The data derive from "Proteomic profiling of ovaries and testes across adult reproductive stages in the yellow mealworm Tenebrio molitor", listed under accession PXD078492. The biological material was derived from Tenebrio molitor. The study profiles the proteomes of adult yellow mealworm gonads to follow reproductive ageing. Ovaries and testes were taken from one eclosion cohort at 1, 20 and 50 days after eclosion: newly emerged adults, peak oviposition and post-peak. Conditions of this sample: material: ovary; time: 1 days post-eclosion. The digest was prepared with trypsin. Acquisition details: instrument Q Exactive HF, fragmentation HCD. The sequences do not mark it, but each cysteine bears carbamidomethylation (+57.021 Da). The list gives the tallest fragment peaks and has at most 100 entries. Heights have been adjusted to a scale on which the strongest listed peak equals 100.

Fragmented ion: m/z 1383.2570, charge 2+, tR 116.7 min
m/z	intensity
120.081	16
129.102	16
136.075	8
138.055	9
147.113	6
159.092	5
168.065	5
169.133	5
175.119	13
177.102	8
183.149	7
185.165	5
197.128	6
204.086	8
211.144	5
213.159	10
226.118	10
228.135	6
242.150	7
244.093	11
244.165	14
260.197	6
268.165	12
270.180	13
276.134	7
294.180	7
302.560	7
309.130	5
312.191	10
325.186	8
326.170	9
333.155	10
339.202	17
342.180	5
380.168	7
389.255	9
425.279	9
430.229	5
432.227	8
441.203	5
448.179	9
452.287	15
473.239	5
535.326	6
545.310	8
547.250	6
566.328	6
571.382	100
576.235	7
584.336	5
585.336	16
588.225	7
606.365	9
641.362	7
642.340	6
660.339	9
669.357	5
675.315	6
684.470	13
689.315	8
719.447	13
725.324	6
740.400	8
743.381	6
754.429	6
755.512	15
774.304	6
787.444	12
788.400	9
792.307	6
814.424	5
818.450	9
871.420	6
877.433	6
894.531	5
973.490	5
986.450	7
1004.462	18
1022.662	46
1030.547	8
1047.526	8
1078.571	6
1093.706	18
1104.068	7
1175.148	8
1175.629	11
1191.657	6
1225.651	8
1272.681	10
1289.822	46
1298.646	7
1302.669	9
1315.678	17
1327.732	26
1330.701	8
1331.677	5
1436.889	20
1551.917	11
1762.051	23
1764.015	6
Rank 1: IVGFQDGATDPIDFPVAPAVAIPTLLK
Certainty: 99%
Alternative assignments: -
Molecular formula: C130H205N29O37 | Explained intensity: 53% | Cleavages seen: 17 of 26 | Protein: acetyl-CoA C-acetyltransferase (GEV33_013889, A0A8J6H6D4) | Residues: 297-323 | Organism: Tenebrio molitor | Order taken from the database: I1-V2, G7-A8, T9-D10, P11-I12, P15-V16, P18-V20, P23-L25
Fragment assignments:
mz,ion
147.113,y1
260.197,y2
571.382,y5
684.470,y6
755.512,y7
1022.662,y10
1093.706,y11
1289.822,y13
1436.889,y14
1551.917,y15
1762.051,y17
1175.148,y23(2+)
213.159,b2
270.180,b3
545.310,b5
660.339,b6
788.400,b8
1004.462,b10
129.102,y1-H2O
871.420,b9-H2O
986.450,b10-H2O
185.165,a2
242.150,int(AVA)
244.093,int(DGA)
268.165,int(PVA)
294.180,int(IPT-H2O)
312.191,int(IPT)
326.170,int(DPI)
333.155,int(GFQ)
339.202,int(VAPA)
425.279,int(IPTL)
432.227,int(VGFQ)
452.287,int(PAVAI)
473.239,int(PIDF)
535.326,int(PVAPAV)
669.357,int(PIDFPV)
120.081,immonium F